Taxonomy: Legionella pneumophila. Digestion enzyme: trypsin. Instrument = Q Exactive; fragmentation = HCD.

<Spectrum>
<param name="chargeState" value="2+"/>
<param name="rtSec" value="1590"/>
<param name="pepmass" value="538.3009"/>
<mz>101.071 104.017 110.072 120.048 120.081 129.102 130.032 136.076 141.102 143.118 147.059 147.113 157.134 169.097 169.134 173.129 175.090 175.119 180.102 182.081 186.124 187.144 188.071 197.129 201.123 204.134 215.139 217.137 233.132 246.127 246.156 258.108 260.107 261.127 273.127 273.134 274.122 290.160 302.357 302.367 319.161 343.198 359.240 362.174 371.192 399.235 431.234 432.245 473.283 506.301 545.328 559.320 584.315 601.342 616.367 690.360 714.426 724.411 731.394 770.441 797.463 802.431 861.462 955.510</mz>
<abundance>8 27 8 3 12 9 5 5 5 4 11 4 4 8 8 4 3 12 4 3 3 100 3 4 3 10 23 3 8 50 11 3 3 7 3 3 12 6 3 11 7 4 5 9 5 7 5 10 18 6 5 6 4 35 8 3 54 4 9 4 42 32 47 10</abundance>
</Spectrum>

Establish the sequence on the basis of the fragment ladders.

The neutral mass calculated from the precursor m/z 538.3009 and charge 2+ is 1074.587 Da.

y ions, from the C-terminus, starting at water plus a proton (19.018):
y1 175.119: +156.101 = R
y2 246.156: +71.037 = A
y3 359.240: +113.084 = L/I
y4 473.283: +114.043 = N
y5 601.342: +128.059 = Q
y6 714.426: +113.084 = L/I
y7 861.462: +147.036 = M(+15.99)
From the last y ion to the whole peptide (MH+): 214.13 = a gap (could be L/I + T, in either order)

Starting from a proton (1.007), the b series reads from the N-terminus:
b2 215.139: +214.132 = a gap (could be L/I + T, in either order)
b3 362.174: +147.035 = M(+15.99)

Combined: [214.132]M[+15.9949]LQNLAR. These steps give only the mass of each gap. Leu and Ile weigh the same, so both are written L.

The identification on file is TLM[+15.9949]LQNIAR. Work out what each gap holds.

214.132 = TL (calculated 214.132)
Peptide mass: 1074.586 Da (calculated).

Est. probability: 99%
What each peak is: {"imm. Q": 101.071, "y1": 175.119, "a2": 187.144, "b2-H2O": 197.129, "b2": 215.139, "internal LM[+15.9949]-CO": 233.132, "y2": 246.156, "internal LM[+15.9949]": 261.127, "y3": 359.240, "b3": 362.174, "y7-CH4SO++": 399.235, "y7++": 431.234, "y4": 473.283, "precursor-CH4SO++": 506.301, "y5-NH3": 584.315, "y5": 601.342, "y6": 714.426, "y7-CH4SO": 797.463, "y7": 861.462}